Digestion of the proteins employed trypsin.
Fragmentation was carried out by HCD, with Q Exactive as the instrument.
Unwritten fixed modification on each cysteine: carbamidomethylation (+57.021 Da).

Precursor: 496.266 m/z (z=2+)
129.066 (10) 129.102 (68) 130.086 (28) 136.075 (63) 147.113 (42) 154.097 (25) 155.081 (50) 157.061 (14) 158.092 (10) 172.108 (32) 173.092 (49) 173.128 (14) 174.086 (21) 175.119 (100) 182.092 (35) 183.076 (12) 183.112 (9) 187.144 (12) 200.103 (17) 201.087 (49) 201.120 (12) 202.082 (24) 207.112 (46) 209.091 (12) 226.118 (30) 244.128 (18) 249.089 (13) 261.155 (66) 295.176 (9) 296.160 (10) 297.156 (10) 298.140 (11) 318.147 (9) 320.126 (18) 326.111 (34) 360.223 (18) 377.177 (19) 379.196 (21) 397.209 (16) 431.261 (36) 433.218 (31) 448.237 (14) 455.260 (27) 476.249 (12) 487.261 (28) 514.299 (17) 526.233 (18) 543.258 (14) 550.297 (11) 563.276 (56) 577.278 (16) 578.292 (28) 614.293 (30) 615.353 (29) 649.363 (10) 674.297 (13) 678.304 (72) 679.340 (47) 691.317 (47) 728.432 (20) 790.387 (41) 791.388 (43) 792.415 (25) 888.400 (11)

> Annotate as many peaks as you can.
129.102: y1-H2O
130.086: y1-NH3
147.113: y1
172.108: a2
182.092: b2-H2O
183.076: b2-NH3
200.103: b2
244.128: y2-NH3
261.155: y2
295.176: b3-H2O
296.160: b3-NH3
318.147: int. M(ox)AV
320.126: int. TM(ox)A
360.223: y3
397.209: b4-NH3
431.261: y4
487.261: p-H2O++
514.299: y5-CH4SO
543.258: b5-H2O
578.292: y5
614.293: b6-H2O
679.340: y6
728.432: y7-CH4SO

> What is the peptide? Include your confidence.
QALTM(ox)AVNK - firm, 99%

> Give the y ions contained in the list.
y1, y2, y3, y4, y5 and y6.

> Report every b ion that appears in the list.
b2.